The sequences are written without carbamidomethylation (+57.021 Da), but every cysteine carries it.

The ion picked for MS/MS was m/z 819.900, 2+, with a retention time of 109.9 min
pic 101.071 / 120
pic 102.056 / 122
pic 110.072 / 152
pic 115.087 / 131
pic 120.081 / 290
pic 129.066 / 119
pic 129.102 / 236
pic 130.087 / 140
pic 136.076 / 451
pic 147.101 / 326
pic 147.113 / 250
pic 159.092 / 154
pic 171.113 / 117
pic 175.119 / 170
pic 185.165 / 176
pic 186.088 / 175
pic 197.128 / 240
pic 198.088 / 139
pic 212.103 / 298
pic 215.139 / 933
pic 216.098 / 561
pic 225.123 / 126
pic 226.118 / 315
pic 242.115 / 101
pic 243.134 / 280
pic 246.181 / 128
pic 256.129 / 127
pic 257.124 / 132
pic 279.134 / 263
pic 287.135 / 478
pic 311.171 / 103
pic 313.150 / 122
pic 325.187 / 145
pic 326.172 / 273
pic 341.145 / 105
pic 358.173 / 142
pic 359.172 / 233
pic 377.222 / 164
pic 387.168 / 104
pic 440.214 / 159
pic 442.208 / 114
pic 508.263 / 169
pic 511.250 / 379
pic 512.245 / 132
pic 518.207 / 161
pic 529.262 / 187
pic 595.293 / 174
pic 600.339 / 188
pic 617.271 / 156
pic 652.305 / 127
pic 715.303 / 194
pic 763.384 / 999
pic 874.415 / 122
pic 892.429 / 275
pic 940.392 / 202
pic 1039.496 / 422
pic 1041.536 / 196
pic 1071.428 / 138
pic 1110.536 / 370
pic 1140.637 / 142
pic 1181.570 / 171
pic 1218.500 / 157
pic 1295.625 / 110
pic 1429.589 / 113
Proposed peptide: EITNAAFEPASMMVK
Certainty: 99%
Alternative assignments: n/a
Modified residues: none
Residues whose order the peaks leave open: E1-I2, P9-A10
Ions assigned:
- 147.113: y1
- 246.181: y2
- 377.222: y3
- 508.263: y4
- 595.293: y5
- 763.384: y7
- 892.429: y8
- 1039.496: y9
- 1110.536: y10
- 1181.570: y11
- 1295.625: y12
- 243.134: b2
- 529.262: b5
- 129.102: y1-18
- 130.087: y1-17
- 874.415: y8-18
- 225.123: b2-18
- 326.172: b3-18
- 440.214: b4-18
- 511.250: b5-18
- 102.056: a1
- 215.139: a2
- 186.088: internal NA
- 198.088: internal TN-18
- 216.098: internal TN
- 256.129: internal PAS
- 257.124: internal NAA
- 287.135: internal TNA
- 358.173: internal TNAA
- 387.168: internal PASM
- 518.207: internal PASMM
- 120.081: imm(F)

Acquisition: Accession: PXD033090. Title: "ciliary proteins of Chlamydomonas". The sample originates from Chlamydomonas reinhardtii. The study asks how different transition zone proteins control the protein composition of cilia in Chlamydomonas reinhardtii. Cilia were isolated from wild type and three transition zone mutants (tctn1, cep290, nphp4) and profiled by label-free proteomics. The sample: strain: 21gr (CC-1690, mt+); genotype: wild type; material: cilia. Proteolysis was carried out with trypsin. Instrument = Q Exactive HF; fragmentation = HCD.